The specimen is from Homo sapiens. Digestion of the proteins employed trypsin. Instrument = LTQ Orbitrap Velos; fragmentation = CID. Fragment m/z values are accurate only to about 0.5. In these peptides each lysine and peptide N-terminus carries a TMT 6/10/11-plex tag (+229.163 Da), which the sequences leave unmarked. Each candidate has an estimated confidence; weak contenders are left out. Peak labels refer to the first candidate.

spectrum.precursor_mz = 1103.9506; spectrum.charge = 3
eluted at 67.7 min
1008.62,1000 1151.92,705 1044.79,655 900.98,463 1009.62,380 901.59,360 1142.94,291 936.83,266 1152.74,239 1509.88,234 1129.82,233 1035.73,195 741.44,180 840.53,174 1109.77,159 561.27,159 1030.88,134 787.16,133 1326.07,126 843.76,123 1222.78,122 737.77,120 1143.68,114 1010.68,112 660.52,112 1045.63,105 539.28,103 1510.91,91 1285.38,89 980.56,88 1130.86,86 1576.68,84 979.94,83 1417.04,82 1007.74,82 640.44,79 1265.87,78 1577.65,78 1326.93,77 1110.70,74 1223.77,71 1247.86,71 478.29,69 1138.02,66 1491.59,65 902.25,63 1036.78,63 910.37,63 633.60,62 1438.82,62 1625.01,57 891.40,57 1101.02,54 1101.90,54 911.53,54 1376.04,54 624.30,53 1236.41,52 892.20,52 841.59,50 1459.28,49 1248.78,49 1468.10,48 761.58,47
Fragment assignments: 539.28 is y2, 640.44 is y3, 741.44 is y4, 840.53 is y5, 1008.62 is y7, 1109.77 is y8, 1222.78 is y9, 1438.82 is y11, 1509.88 is y12, 1625.01 is y13, 1326.07 is y20++, 1417.04 is y22++, 478.29 is b2, 561.27 is b3, 660.52 is b4, 761.58 is b5, 1247.86 is b7, 737.77 is b9++, 787.16 is b10++, 843.76 is b11++, 900.98 is b12++, 936.83 is b13++, 979.94 is b14++, 1044.79 is b15++, 1101.02 is b16++, 1151.92 is b17++, 1285.38 is b20++, 1468.10 is b23++, 1035.73 is b15-H2O++, 1142.94 is b17-H2O++, 841.59 is y5 13C, 1009.62 is y7 13C, 1110.70 is y8 13C, 1223.77 is y9 13C, 1248.78 is b7 13C, 1510.91 is y12 13C
Sequence: TFT[Dehydrated]VTEKPEVIDASELTPAVTTYK
P(correct): 65%
Close rivals: T[Dehydrated]FTVTEKPEVIDASELTPAVTTYK - 15%